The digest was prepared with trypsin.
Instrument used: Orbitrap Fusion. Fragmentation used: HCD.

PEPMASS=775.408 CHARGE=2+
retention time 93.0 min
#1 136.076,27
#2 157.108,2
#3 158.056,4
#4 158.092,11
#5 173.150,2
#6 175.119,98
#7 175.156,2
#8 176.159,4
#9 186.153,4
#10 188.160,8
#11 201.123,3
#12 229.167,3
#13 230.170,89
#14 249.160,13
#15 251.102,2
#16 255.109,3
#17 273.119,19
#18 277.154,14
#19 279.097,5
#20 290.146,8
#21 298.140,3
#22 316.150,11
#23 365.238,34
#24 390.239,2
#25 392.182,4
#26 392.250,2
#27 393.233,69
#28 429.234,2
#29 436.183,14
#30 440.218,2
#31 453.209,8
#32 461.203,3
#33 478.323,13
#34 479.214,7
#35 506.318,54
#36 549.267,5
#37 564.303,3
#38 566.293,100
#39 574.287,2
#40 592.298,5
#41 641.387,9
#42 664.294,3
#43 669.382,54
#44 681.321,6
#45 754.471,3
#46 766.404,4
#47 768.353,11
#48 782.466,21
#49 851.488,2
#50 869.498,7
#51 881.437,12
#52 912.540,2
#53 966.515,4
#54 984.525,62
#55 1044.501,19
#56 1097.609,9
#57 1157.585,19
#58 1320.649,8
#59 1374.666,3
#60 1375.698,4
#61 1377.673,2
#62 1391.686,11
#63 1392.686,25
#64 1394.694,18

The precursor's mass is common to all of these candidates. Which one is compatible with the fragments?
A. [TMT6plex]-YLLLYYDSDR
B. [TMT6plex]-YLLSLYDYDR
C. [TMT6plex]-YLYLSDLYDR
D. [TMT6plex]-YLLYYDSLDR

C fits best.

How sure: 99%
Annotation: 566.293 y(4), 175.119 y(1), 230.170 tag ion, 393.233 b(1), 984.525 b(6), 506.318 b(2), 669.382 b(3), 365.238 a(1), 136.076 Y immonium, 782.466 b(4), 273.119 y(2)-NH3, 1044.501 y(8), 1157.585 y(9), 436.183 y(3)-NH3, 277.154 LY internal, 249.160 LY-CO internal, 478.323 a(2), 881.437 y(7), 316.150 LSD internal, 768.353 y(6), 158.092 y(1)-NH3, 641.387 a(3), 1097.609 b(7), 453.209 y(3), 290.146 y(2), 869.498 b(5), 479.214 YLSD internal, 681.321 y(5), 279.097 YD internal, 549.267 y(4)-NH3, 1375.698 b(9), 966.515 b(6)-H2O, 766.404 precursor-H2O²⁺, 392.182 DLY internal, 754.471 a(4), 664.294 y(5)-NH3, 298.140 LSD-H2O internal, 201.123 LS internal, 429.234 LSDL internal, 251.102 YD-CO internal, 851.488 b(5)-H2O, 157.108 y(1)-H2O, 390.239 LYL internal